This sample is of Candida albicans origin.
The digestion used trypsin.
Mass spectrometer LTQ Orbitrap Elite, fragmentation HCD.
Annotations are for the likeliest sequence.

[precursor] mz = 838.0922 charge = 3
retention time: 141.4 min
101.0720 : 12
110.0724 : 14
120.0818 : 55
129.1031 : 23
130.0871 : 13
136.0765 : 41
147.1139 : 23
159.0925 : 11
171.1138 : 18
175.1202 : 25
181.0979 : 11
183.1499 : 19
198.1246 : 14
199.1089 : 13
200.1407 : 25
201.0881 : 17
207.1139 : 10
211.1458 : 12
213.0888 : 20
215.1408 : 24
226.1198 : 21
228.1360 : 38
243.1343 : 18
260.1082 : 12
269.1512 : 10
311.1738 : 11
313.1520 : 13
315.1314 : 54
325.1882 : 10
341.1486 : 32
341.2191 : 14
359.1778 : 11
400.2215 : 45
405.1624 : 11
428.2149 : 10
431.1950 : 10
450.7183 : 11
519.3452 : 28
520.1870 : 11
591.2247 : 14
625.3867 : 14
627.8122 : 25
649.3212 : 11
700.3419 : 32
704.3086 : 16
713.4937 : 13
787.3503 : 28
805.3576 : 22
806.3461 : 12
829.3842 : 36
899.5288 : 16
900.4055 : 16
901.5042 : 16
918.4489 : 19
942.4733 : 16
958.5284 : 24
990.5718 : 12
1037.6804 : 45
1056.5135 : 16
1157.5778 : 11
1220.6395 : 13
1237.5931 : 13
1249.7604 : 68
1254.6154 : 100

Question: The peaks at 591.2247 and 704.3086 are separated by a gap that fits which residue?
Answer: The two peaks differ by 113.0839; this matches leucine or isoleucine (L/I), residue mass 113.0841.

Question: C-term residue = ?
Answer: Arginine (R)

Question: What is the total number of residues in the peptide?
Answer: 22 amino acid residues.

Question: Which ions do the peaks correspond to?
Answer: 175.12 y1 +R | 207.11 y3(2+) +TH | 700.34 y6 +GET | 829.38 y7 +E | 942.47 y8 +L | 1056.51 y9 +N | 1157.58 y10 +T | 1254.62 y11 +P | 627.81 y11(2+) | 405.16 b3 +C(+57.02)PF | 520.19 b4 +D | 591.22 b5 +A | 704.31 b6 +I | 805.36 b7 +T | 918.45 b8 +I | 1237.59 y11-17 | 787.35 b7-18 | 313.15 PTN internal | 325.19 NLP internal | 341.22 IIN internal | 431.20 PFDA internal | 110.07 immonium H | 120.08 immonium F

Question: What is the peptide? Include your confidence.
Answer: C(+57.02)PFDAITIINLPTNLEGETTHR
Confidence in the match: 0.99